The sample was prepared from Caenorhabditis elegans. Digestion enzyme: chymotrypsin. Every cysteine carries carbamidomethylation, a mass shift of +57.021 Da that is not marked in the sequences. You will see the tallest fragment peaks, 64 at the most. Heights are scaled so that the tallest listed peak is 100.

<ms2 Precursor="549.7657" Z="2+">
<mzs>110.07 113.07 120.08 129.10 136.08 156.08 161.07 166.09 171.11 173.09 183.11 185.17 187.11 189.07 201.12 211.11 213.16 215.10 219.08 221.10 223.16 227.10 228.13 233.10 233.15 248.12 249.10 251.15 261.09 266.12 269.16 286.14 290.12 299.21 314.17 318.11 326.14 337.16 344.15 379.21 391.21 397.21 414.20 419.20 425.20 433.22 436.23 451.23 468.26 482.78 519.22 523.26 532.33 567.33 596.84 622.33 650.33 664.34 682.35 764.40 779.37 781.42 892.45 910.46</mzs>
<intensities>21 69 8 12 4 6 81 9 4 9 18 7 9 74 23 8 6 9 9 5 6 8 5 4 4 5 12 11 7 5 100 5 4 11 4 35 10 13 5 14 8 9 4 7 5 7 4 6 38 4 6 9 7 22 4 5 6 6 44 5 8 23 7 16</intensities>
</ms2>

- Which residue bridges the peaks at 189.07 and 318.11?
  A difference of 129.04 is observed; it matches glutamate (E), residue mass 129.04.

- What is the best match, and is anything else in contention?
  GMEVDVAQHL, very strong, 99%

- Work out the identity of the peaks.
  y2	269.16
y4	468.26
y5	567.33
y6	682.35
y7	781.42
y8	910.46
b2	189.07
b3	318.11
y2-H2O	251.15
y3-H2O	379.21
y4-NH3	451.23
y6-H2O	664.34
y7-NH3	764.40
y8-H2O	892.45
a2	161.07
a3	290.12
VA internal	171.11
VD-CO internal	187.11
VD internal	215.10
ME-CO internal	233.10
ME internal	261.09
QH internal	266.12
DVA internal	286.14
VDV internal	314.17
EVD-H2O internal	326.14
AQH internal	337.16
EVD internal	344.15
DVAQ internal	414.20
VAQH internal	436.23
imm H	110.07

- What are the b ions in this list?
  b2 and b3.

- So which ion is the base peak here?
  m/z 269.16 represents y2, namely the last 2 residues (HL), charge 1+.

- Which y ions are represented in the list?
  y2, y4, y5, y6, y7 and y8.

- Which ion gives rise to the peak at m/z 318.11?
  Identity of m/z 318.11: b3 - the first 3 residues (GME), charge 1+.